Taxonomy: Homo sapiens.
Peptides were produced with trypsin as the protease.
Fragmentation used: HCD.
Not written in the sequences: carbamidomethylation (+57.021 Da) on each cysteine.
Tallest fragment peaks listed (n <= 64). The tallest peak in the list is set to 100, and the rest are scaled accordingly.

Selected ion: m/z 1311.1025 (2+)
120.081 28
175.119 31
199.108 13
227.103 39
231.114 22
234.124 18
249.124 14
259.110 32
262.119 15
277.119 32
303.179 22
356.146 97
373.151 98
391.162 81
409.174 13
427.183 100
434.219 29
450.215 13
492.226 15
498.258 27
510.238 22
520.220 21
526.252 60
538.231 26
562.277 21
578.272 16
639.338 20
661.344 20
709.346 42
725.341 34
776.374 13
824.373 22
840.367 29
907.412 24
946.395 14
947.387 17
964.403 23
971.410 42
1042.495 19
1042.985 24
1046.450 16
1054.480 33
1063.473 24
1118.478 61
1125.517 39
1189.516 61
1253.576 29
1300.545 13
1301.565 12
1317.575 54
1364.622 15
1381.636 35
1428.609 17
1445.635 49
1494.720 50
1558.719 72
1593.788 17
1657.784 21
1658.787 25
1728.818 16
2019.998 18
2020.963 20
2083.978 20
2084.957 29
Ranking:
  EFNFPEEAVLQQAFM[+15.9949]DFQMQR - 70%
  EFNFPEEAVLQQAFMDFQM[+15.9949]QR - 25%
From protein: Serine/threonine-protein phosphatase 6 regulatory subunit 1 (PPP6R1, Q9UPN7); Position in protein: 540-560; Species: Homo sapiens; Measured neutral mass: 2620.190 Da
Explained peaks for the first candidate: y1+ 175.119; y2+ 303.179; y3+ 434.219; y4+ 562.277; y5+ 709.346; y6+ 824.373; y7+ 971.410; y8+ 1118.478; y9+ 1189.516; y10+ 1317.575; y11+ 1445.635; y12+ 1558.719; y13+ 1657.784; y14+ 1728.818; y17+ 2083.978; b2+ 277.119; b3+ 391.162; b4+ 538.231; b8+ 964.403; b9+ 1063.473; y7-CH4SO+ 907.412; y8-CH4SO+ 1054.480; y9-CH4SO+ 1125.517; y10-CH4SO+ 1253.576; y10-NH3+ 1300.545; y11-CH4SO+ 1381.636; y11-NH3+ 1428.609; y12-CH4SO+ 1494.720; y13-CH4SO+ 1593.788; b2-H2O+ 259.110; b3-H2O+ 373.151; b4-H2O+ 520.220; b8-H2O+ 946.395; b8-NH3+ 947.387; b9-NH3+ 1046.450; a2+ 249.124; a4+ 510.238; internal-PE-CO 199.108; internal-PE 227.103; internal-FN-CO 234.124; internal-FN 262.119; internal-PEE 356.146; internal-PEEA 427.183; internal-PEEAV 526.252; internal-PEEAVL 639.338; imm(F) 120.081; y13+ isotope 1658.787